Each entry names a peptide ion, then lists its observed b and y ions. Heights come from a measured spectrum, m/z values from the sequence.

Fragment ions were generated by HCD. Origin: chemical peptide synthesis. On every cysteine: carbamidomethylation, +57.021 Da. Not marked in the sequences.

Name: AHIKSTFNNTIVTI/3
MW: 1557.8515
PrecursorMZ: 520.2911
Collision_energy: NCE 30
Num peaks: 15
132.1019 564 y1
209.1033 323 b2
233.1496 999 y2
319.6847 15 b6++
322.1874 166 b3
332.2180 29 y3
507.2618 141 b9++
557.7856 694 b10++
614.3276 209 b11++
663.8619 45 b12++
714.3857 30 b13++
785.4304 39 b7
899.4734 38 b8
1114.5640 67 b10
1227.6481 25 b11

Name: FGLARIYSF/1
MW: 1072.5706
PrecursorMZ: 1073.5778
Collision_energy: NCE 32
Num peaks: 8
205.0972 62 b2
318.1812 227 b3
389.2183 77 b4
545.3195 347 b5
685.3668 65 y5
821.4669 95 b7
908.4988 142 b8
926.5094 999 y8

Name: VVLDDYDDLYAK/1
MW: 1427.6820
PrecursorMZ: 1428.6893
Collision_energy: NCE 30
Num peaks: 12
199.1441 752 b2
218.1499 595 y2
381.2133 891 y3
427.2551 253 b4
494.2973 867 y4
542.2820 634 b5
609.3243 999 y5
705.3454 359 b6
820.3723 294 b7
887.4146 260 y7
935.3993 820 b8
1002.4415 459 y8

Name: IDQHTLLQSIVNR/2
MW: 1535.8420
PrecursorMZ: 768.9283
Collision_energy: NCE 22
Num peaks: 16
289.1619 124 y2
388.2303 131 y3
494.2358 168 b4
588.3464 187 y5
590.8435 400 y10++
595.2834 282 b5
654.8727 999 y11++
708.3675 193 b6
716.4050 245 y6
821.4516 222 b7
829.4890 303 y7
942.5731 320 y8
949.5101 157 b8
1036.5422 117 b9
1043.6207 379 y9
1248.6947 173 b11

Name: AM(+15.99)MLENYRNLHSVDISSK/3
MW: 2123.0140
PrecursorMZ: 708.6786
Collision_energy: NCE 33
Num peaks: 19
147.1128 635 y1
219.0798 999 b2
234.1448 436 y2
321.1768 651 y3
350.1203 322 b3
434.2609 575 y4
549.2878 297 y5
570.2523 62 b9++
628.3413 76 y11++
648.3563 190 y6
735.3883 465 y7
766.8944 148 y13++
831.4157 443 y14++
845.8875 80 b14++
872.4472 220 y8
887.9578 479 y15++
953.4780 690 y16++
985.5313 56 y9
1252.5813 94 b10

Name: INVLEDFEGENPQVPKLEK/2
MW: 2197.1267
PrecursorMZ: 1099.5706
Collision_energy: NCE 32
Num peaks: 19
147.1128 42 y1
228.1343 597 b2
276.1554 33 y2
327.2027 439 b3
389.2395 113 y3
440.2867 34 b4
517.3344 42 y4
569.3293 47 b5
614.3872 999 y5
684.3563 35 b6
684.3619 35 y12++
713.4556 100 y6
938.5670 312 y8
1052.6099 140 y9
1238.6740 218 y11
1367.7166 92 y12
1514.7849 138 y13
1758.8545 131 y15
1871.9385 70 y16

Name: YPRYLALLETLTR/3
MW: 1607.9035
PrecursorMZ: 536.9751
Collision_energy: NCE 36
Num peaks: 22
175.1190 177 y1
195.1290 6 y3++
276.1666 190 y2
347.1896 16 b5++
382.7081 23 b6++
389.2507 191 y3
417.2245 64 b3
439.2502 18 b7++
490.2984 744 y4
580.2878 57 b4
619.3409 999 y5
674.9010 6 y11++
693.3719 158 b5
723.4274 85 y12++
732.4250 551 y6
764.4090 779 b6
845.5091 102 y7
877.4930 690 b7
916.5462 28 y8
990.5771 85 b8
1119.6198 19 b9
1192.6936 7 y10

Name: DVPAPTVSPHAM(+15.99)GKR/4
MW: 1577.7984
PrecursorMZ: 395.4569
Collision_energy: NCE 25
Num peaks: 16
175.1190 118 y1
215.1026 151 b2
358.1870 93 y6++
367.1941 95 y10+++
399.5450 999 y11+++
406.7134 142 y7++
423.2240 28 y12+++
450.2294 138 y8++
455.5750 180 y13+++
499.7636 149 y9++
550.2875 208 y10++
578.3079 27 y5
598.8138 666 y11++
634.3324 114 y12++
812.4196 40 y7
899.4516 30 y8

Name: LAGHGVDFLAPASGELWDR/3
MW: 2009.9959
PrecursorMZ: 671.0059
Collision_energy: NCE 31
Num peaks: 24
175.1190 188 y1
185.1284 96 b2
242.1499 45 b3
290.1459 38 y2
379.2088 43 b4
399.2007 70 b8++
436.2303 29 b5
455.7427 37 b9++
476.2252 110 y3
491.2613 20 b10++
515.7513 999 y9++
535.2987 82 b6
551.2698 72 y10++
589.3093 132 y4
650.3256 135 b7
718.3519 75 y5
775.3734 256 y6
797.3940 582 b8
862.4053 611 y7
910.4781 350 b9
933.4424 382 y8
981.5153 588 b10
1030.4952 781 y9
1101.5323 79 y10

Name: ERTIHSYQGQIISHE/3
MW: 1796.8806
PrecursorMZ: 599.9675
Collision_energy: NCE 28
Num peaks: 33
148.0604 136 y1
285.1194 498 y2
286.1510 23 b2
319.1745 538 b5++
362.6905 700 b6++
363.6927 35 y6++
372.1514 521 y3
444.2221 384 b7++
456.2327 84 y8++
485.2354 328 y4
500.2827 222 b4
508.2514 886 b8++
536.7621 239 b9++
537.7643 62 y9++
581.2804 89 y10++
598.3195 291 y5
600.7914 999 b10++
637.3416 516 b5
649.8098 72 y11++
657.3335 611 b11++
706.3519 54 y12++
713.8755 215 b12++
724.3737 174 b6
726.3781 75 y6
756.8757 31 y13++
757.3915 305 b13++
783.3995 689 y7
887.4370 147 b7
911.4581 264 y8
1015.4955 24 b8
1072.5171 28 b9
1074.5215 132 y9
1161.5535 129 y10

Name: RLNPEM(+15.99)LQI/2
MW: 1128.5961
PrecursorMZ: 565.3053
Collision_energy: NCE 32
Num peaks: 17
132.1019 95 y1
241.1477 17 b4++
260.1605 92 y2
270.1924 64 b2
305.6690 152 b5++
373.2445 21 y3
379.1867 383 b6++
384.2354 872 b3
435.7287 32 b7++
481.2881 16 b4
499.7580 27 b8++
520.2800 7 y4
610.3307 492 b5
746.3753 37 y6
757.3661 999 b6
870.4502 398 b7
998.5088 177 b8

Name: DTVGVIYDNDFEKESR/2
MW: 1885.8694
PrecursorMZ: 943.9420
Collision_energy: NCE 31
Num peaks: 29
175.1190 32 y1
217.0819 127 b2
262.1510 113 y2
316.1503 53 b3
373.1718 620 b4
391.1936 60 y3
472.2402 380 b5
512.7383 28 y8++
519.2885 103 y4
570.2518 26 y9++
585.3243 93 b6
648.3311 45 y5
651.7835 175 y10++
708.3255 289 y11++
748.3876 14 b7
757.8597 109 y12++
786.3704 373 y13++
795.3995 168 y6
835.9047 233 y14++
886.4285 99 y15++
910.4265 69 y7
1024.4694 298 y8
1139.4963 370 y9
1302.5597 999 y10
1415.6438 775 y11
1514.7122 83 y12
1571.7336 193 y13
1625.7329 9 b14
1670.8020 9 y14

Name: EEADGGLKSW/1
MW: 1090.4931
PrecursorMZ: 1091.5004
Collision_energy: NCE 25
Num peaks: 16
259.0925 34 b2
292.1292 49 y2
330.1296 50 b3
420.2242 926 y3
445.1565 41 b4
502.1780 34 b5
533.3082 180 y4
559.1995 315 b6
590.3297 143 y5
647.3511 848 y6
672.2835 739 b7
762.3781 206 y7
800.3785 403 b8
833.4152 371 y8
887.4105 999 b9
962.4578 91 y9